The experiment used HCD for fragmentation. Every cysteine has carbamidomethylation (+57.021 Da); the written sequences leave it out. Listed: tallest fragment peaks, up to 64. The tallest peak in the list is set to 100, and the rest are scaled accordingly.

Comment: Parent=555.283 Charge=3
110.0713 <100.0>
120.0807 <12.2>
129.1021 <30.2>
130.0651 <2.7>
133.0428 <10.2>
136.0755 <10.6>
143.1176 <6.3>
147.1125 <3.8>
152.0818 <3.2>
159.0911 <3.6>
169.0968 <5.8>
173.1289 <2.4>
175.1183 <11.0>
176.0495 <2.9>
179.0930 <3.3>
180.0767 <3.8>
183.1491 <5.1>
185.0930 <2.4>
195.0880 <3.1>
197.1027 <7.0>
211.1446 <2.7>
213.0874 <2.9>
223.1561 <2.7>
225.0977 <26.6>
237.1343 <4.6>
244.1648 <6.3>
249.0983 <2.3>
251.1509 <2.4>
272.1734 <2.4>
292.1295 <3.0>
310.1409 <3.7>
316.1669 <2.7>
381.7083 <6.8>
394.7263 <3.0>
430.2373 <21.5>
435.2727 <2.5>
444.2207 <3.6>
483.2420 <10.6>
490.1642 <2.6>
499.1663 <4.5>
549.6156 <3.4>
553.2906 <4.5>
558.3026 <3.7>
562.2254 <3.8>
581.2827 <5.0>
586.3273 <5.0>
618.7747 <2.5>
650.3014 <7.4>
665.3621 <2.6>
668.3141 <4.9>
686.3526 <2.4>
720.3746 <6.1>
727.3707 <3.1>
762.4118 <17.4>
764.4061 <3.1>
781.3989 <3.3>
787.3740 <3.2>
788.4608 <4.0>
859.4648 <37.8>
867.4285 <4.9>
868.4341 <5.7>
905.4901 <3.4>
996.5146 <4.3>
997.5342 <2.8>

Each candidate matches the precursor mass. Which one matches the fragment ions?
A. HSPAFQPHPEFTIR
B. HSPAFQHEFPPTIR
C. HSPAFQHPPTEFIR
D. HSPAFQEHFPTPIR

The answer is HSPAFQHPPTEFIR, option C. Matches among the b and y ions: 8 for A, 7 for B, 11 for C and 5 for D.

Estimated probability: 0.99
Peak annotations: 110.0713 H immonium; 120.0807 F immonium; 169.0968 internal PA; 175.1183 y1; 185.0930 internal SP; 197.1027 a2; 225.0977 b2; 316.1669 internal PAF; 381.7083 y6^2+; 430.2373 y7^2+; 435.2727 y3; 444.2207 internal PAFQ; 581.2827 internal PAFQH; 650.3014 b6-H2O; 665.3621 y5; 668.3141 b6; 720.3746 y12^2+; 762.4118 y6; 859.4648 y7; 996.5146 y8